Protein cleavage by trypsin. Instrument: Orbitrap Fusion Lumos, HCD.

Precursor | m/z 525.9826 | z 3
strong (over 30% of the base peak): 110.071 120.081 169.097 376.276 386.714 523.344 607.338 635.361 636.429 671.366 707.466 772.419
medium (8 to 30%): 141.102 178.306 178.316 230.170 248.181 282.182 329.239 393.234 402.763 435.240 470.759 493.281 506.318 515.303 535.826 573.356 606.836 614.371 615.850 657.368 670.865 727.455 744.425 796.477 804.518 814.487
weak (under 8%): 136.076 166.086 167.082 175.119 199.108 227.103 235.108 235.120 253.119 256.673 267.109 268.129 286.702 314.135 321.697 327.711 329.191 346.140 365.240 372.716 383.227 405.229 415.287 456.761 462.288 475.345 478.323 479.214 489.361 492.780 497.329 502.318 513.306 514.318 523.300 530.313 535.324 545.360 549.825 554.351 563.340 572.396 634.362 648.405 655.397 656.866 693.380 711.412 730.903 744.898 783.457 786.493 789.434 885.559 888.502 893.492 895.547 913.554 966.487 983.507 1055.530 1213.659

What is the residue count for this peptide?
Peptide length = 9 residues.

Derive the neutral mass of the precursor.
1574.926 Da, calculated as (m/z − 1.00728) × 3.

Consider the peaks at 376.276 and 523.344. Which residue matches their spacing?
Peak-to-peak difference 147.068; matches phenylalanine (F), residue mass 147.068.

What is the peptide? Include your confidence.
{"(+229.16)-YIEHPALFK(+229.16)": 0.99}

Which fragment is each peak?
mz,ion
110.071,immonium H
120.081,immonium F
136.076,immonium Y
141.102,PA-CO internal
169.097,PA internal
230.170,cleaved tag
235.120,HP internal
267.109,EH internal
282.182,PAL internal
365.240,a(1)+
376.276,y(1)+
386.714,b(4)++
393.234,b(1)+
402.763,y(5)++
435.240,b(5)++
470.759,b(6)++
478.323,a(2)+
506.318,b(2)+
523.344,y(2)+
635.361,b(3)+
636.429,y(3)+
707.466,y(4)+
744.425,a(4)+
772.419,b(4)+
804.518,y(5)+

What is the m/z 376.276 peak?
At m/z 376.276 the ion is y(1)+, which denotes the last residue (K), charge 1+.

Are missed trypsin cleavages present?
No missed sites.

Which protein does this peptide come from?
Uncharacterized protein T5M16.14 (T5M16.14, Q9CAQ1), residues 683 to 691 (shared; other genes: 4).

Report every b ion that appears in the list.
b1, b2, b3, b4, b5 and b6.